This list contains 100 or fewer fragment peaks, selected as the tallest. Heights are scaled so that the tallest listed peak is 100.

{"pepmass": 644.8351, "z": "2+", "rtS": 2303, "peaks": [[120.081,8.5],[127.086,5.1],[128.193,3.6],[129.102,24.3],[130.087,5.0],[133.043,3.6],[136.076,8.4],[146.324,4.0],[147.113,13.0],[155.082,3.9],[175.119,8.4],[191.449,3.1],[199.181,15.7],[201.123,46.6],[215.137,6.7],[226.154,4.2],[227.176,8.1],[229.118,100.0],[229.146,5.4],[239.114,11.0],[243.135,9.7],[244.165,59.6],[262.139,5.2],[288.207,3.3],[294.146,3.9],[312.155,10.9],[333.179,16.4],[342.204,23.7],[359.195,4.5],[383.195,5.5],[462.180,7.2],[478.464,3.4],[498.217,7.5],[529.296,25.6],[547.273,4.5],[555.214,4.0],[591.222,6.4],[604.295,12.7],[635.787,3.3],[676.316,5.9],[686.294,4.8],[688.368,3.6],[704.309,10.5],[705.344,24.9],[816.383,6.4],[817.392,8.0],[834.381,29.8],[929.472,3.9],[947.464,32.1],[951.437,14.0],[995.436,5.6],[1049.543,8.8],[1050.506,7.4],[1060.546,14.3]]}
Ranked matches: no reliable match
Measured neutral mass: 1287.656 Da

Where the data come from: The proteins were cleaved with trypsin. The mass spectrometer was Q Exactive HF.